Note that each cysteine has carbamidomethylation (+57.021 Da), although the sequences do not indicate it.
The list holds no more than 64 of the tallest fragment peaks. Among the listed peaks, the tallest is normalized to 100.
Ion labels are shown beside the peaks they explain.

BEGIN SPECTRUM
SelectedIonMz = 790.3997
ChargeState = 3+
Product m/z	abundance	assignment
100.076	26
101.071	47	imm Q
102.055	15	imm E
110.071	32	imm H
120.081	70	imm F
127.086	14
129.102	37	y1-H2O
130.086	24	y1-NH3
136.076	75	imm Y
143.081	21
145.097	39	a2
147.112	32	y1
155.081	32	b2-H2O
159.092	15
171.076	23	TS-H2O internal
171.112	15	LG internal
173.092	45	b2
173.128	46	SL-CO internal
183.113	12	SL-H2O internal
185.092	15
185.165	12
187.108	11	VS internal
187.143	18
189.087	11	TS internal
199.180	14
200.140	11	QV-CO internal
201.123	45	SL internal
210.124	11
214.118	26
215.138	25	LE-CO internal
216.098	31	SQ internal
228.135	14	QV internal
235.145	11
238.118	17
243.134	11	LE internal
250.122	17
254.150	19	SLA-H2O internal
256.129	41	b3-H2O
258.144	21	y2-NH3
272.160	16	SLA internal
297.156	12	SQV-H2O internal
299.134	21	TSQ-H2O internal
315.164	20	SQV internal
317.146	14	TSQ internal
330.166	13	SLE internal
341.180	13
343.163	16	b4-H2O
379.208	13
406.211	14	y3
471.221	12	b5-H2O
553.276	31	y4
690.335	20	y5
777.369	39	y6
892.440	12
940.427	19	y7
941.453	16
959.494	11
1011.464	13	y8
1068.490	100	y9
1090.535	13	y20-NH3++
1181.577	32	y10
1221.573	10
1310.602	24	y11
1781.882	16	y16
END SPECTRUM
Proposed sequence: ATTSQVSLASLELGAYSHFMQK (confidence 99%)
Mods: none | Error: +1.7 ppm | Bond coverage: 12 of 21 | Neutral mass: 2368.177 Da | Order not shown by the fragments: A1-T2, T3-V6, S7-L11, M20-Q21

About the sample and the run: The proteins had been digested by trypsin. Note that the instrument was Q Exactive. Charge deconvolution was applied to those fragments whose charge was readable.